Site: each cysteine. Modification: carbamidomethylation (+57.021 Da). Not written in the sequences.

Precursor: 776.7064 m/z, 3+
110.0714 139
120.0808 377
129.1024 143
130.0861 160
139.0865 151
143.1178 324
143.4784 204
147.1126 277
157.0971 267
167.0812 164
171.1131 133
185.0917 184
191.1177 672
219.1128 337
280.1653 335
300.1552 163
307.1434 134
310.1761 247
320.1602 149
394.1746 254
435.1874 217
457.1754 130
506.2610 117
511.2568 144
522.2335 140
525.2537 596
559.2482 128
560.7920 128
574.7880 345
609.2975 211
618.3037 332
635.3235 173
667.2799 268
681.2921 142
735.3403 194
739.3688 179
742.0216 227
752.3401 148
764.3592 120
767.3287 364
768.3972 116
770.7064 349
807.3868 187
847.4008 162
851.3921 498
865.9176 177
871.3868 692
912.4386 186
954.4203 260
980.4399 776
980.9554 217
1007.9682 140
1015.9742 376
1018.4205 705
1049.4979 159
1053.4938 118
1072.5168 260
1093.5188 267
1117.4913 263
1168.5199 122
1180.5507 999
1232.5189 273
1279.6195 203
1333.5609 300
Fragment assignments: 147.1126 (y1), 307.1434 (y2), 394.1746 (y3), 522.2335 (y4), 635.3235 (y5), 764.3592 (y6), 851.3921 (y7), 980.4399 (y8), 1093.5188 (y9), 1180.5507 (y10), 1279.6195 (y11), 865.9176 (y15^2), 1015.9742 (y18^2), 1072.5168 (y19^2), 185.0917 (b2), 912.4386 (b9), 1049.4979 (b10), 525.2537 (b10^2), 574.7880 (b11^2), 618.3037 (b12^2), 739.3688 (b14^2), 847.4008 (b16^2), 129.1024 (y1-H2O), 130.0861 (y1-NH3), 167.0812 (b2-H2O), 280.1653 (b3-H2O), 609.2975 (b12-H2O^2), 157.0971 (a2), 770.7064 (p-H2O^3), 110.0714 (H immonium)
Rank 1: (+26)-GTIANDKGEHVSIESEIQSCK [60%]

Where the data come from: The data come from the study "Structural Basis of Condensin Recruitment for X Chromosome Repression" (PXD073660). Organism(s): Caenorhabditis elegans. Proteolysis was carried out with trypsin. The instrument was Orbitrap Ascend.